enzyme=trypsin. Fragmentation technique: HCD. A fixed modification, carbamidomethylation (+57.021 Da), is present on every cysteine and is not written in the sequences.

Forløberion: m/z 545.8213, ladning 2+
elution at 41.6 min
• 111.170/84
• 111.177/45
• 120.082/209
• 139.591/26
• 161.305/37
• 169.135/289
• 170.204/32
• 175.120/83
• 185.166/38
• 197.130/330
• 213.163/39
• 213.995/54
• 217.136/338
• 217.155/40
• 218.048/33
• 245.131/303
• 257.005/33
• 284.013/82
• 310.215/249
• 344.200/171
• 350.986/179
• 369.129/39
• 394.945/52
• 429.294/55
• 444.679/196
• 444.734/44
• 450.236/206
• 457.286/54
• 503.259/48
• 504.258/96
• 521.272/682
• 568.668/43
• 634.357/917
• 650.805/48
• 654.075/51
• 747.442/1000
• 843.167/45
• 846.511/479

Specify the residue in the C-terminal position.
The residue is arginine (R).

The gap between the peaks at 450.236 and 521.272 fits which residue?
The spacing of 71.036 matches alanine (A), whose residue mass is 71.037.

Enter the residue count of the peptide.
The peptide has 10 residues.

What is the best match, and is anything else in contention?
1. FPVLLASSTR (0.99)

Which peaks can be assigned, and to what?
175.120 → y1
450.236 → y4
521.272 → y5
634.357 → y6
747.442 → y7
846.511 → y8
245.131 → b2
344.200 → b3
457.286 → b4
503.259 → y5-H2O
217.136 → a2
169.135 → internal PV-CO
185.166 → internal VL-CO
197.130 → internal PV
213.163 → internal VL
310.215 → internal PVL
120.082 → Imm-F